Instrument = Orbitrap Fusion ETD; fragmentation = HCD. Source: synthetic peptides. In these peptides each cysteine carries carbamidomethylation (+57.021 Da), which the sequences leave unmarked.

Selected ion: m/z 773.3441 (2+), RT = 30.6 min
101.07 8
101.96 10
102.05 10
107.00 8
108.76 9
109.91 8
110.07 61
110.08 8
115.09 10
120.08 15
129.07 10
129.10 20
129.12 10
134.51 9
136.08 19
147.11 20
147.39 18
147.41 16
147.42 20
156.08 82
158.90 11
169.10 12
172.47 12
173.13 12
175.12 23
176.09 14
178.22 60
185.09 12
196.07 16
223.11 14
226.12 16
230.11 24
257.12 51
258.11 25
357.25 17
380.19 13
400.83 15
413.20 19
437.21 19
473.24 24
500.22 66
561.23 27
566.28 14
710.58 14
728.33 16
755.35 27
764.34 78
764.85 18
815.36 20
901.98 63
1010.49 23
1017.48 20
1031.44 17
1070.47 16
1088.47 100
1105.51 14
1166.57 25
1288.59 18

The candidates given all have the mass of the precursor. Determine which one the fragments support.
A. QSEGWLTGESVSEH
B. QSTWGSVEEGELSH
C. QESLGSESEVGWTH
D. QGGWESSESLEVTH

Result: C, QESLGSESEVGWTH.

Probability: 0.99
Annotation:
101.07  a1
102.05  imm(E)
110.07  imm(H)
156.08  y1
230.11  a2
257.12  y2
258.11  b2
500.22  y4
728.33  y6
764.34  prec-H2O(2+)
764.85  prec-H2O(2+) 13C
815.36  y7
1031.44  y9
1070.47  y10-H2O
1088.47  y10
1288.59  y12